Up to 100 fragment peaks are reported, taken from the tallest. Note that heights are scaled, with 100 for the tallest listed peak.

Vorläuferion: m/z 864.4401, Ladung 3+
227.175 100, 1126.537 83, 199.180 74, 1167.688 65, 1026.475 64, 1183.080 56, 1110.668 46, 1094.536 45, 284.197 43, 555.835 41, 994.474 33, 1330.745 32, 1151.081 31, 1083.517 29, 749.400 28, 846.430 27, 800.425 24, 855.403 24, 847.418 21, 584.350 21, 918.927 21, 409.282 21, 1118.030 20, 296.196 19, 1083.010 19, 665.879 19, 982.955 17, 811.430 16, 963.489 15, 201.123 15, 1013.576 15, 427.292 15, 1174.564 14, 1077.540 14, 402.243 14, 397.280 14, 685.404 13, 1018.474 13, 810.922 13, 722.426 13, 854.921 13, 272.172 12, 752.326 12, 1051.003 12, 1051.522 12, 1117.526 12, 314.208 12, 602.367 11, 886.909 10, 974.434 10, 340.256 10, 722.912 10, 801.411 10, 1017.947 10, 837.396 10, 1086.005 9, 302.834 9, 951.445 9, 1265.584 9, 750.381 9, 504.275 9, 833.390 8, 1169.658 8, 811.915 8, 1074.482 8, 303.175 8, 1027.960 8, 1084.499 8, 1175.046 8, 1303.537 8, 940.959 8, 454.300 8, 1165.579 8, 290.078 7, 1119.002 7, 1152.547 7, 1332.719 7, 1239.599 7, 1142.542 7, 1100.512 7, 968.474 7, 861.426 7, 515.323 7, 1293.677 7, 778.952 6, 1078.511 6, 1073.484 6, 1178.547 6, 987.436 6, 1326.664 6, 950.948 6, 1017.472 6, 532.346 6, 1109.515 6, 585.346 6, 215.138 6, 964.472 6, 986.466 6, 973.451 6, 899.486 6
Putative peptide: LLISLSQGNRDESTNVDM[+15.9949]SLVQR
Est. probability: 99%
Modifications: oxidation on M18 | Chemical formula: C106H183N33O40S | Calculated monoisotopic mass: 2590.3021 Da | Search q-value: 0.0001 | Protein: Annexin A11 (Anxa11, P97384) | Species: Mus musculus | Order not fixed by the main ion series: G8-N9, R10-T14, V16-D17, Q22-R23
Peak labels: 303.18: y2 | 402.24: y3 | 515.32: y4 | 602.37: y5 | 749.40: y6 | 963.49: y8 | 1077.54: y9 | 833.39: y14^2+ | 918.93: y16^2+ | 982.96: y17^2+ | 1026.48: y18^2+ | 1083.01: y19^2+ | 1126.54: y20^2+ | 1183.08: y21^2+ | 1239.60: y22^2+ | 227.18: b2 | 340.26: b3 | 427.29: b4 | 584.35: y5-18 | 585.35: y5-17 | 800.43: y7-64 | 846.43: y7-18 | 899.49: y8-64 | 974.43: y17-17^2+ | 994.47: y18-64^2+ | 1017.47: y18-18^2+ | 1017.95: y18-17^2+ | 1074.48: y19-17^2+ | 1094.54: y20-64^2+ | 1117.53: y20-18^2+ | 1118.03: y20-17^2+ | 1174.56: y21-17^2+ | 409.28: b4-18 | 986.47: b18-18^2+ | 199.18: a2 | 201.12: internal IS | 296.20: internal LIS-18 | 314.21: internal LIS | 1083.52: y19^2+ iso1

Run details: The biological material was derived from Mus musculus. The protease here was trypsin. Fragmentation: HCD.